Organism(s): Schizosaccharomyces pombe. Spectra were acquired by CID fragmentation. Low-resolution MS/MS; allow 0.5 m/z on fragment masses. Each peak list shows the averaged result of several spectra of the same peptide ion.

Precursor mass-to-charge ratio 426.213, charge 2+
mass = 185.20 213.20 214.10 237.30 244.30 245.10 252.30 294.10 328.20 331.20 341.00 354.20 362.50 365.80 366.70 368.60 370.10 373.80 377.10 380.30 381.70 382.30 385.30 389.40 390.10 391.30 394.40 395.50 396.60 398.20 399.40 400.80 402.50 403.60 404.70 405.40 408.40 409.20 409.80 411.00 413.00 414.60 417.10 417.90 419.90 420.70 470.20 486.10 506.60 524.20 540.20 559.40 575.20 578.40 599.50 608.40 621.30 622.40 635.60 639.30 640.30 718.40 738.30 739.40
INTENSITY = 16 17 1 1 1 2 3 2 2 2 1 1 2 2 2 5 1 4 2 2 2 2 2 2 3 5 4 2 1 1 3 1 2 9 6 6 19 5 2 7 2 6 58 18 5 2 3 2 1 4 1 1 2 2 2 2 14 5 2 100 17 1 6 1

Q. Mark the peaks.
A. y4 = 524.20 | y5 = 639.30 | y6 = 738.30 | b2 = 213.20 | b3 = 328.20 | y5-H2O = 621.30 | a2 = 185.20 | prec-H2O²⁺ = 417.10 | y5-H2O isotope = 622.40 | y5 isotope = 640.30 | y6 isotope = 739.40

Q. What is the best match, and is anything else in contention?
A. IVDTEM[Oxidation]K - 95%

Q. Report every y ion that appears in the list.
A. y4, y5 and y6.

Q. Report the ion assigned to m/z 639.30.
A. m/z 639.30 corresponds to y5, i.e. the last 5 residues (DTEMK), charge 1+.